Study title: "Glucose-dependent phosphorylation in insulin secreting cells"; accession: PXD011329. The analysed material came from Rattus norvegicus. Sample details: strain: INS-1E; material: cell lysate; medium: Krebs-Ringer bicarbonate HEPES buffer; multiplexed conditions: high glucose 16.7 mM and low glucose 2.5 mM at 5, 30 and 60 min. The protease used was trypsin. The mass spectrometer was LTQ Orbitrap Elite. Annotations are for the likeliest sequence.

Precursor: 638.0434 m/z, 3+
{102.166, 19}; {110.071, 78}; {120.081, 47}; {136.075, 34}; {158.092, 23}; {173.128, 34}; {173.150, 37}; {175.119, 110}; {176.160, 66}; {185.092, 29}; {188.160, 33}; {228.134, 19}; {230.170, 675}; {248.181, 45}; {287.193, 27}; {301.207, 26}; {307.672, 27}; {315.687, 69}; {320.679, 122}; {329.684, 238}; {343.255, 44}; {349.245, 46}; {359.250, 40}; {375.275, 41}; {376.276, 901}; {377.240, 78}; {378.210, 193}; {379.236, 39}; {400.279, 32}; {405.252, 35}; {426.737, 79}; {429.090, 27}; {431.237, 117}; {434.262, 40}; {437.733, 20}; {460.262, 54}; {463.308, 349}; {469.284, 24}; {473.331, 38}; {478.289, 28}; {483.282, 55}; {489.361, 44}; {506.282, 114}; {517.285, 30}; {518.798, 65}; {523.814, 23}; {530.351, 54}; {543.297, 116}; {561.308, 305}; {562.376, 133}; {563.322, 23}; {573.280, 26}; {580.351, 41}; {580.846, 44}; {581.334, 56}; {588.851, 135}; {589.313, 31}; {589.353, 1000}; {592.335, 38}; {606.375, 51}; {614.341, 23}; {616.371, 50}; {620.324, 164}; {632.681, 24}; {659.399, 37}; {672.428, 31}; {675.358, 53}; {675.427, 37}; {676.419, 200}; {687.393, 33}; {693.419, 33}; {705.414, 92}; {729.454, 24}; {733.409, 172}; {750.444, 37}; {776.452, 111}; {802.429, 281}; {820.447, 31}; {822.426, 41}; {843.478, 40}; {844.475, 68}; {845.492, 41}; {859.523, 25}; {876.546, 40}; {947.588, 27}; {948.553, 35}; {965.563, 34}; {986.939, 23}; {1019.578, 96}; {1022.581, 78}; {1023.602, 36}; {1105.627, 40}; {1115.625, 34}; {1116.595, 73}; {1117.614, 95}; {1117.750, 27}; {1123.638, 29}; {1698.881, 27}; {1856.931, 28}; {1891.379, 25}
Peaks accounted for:
y1 +K[TMT6plex]: 376.276
y2 +S: 463.308
y3 +V: 562.376
y4 +N: 676.419
y6 +SL: 876.546
y7 +A: 947.588
b2 +[TMT6plex]-TE: 460.262
b3 +T: 561.308
b7: 965.563
b9 +AS: 1123.638
y1-NH3: 359.250
y4-NH3: 659.399
y6-NH3: 859.523
b3-H2O: 543.297
b9-H2O: 1105.627
int. PPLA: 379.236
int. PPPL: 405.252
int. PPPLAS: 563.322
cleaved tag: 230.170
Call: [TMT6plex]-TETPPPLASLNVSK[TMT6plex]
Probability correct: 99%
Runners-up: none found
Modifications: a TMT 6/10/11-plex tag on the N-terminus and a TMT 6/10/11-plex tag on K14
Formula: C80[13C]8H148N18[15N]2O26
Precursor mass error: +0.1 ppm
Explained intensity: 35%
Bond coverage: 9 of 13
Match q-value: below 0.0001
Source protein: Protein LSM12 homolog (Lsm12, A6HJG9)
Protein's organism: Rattus norvegicus